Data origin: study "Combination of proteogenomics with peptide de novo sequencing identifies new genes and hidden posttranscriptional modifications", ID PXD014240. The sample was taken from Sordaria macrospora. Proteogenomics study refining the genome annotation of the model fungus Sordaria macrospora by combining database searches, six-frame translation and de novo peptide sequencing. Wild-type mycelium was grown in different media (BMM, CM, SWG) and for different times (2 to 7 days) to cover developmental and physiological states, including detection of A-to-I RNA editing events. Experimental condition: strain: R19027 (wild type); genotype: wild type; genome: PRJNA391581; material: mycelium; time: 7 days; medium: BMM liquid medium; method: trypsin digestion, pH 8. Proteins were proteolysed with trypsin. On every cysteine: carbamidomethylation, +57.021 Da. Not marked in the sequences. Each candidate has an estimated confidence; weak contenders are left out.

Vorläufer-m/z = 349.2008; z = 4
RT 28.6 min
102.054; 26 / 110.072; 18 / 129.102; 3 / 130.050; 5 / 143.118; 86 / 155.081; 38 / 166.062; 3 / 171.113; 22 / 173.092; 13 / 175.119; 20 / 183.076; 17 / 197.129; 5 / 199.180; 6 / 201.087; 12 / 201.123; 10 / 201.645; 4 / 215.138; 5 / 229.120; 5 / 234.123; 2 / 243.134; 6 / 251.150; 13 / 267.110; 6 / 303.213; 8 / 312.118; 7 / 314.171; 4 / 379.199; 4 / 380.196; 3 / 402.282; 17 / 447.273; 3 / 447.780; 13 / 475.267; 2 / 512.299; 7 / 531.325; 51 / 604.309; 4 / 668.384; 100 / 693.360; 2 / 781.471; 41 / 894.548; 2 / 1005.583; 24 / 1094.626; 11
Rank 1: AVEAELLHEVKR, confident, 99%
Chemical formula: C61H104N18O19
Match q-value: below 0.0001
Species: Sordaria macrospora
Observed mass: 1392.774 Da
Residues the ladder does not order: A1-V2
Peak identities:
Imm-E 102.054
Imm-H 110.072
a2 143.118
b2 171.113
internal EA-CO 173.092
y1 175.119
internal EA-H2O 183.076
internal EA 201.087
internal VE-CO 201.123
y3 2+ 201.645
internal EL-CO 215.138
internal VE 229.120
internal EL 243.134
internal LH 251.150
internal HE 267.110
y2 303.213
internal AEL 314.171
internal LHE 380.196
y3 402.282
y7 2+ 447.780
y8 2+ 512.299
y4 531.325
y5 668.384
y6 781.471
y7 894.548
y8-H2O 1005.583
y9 1094.626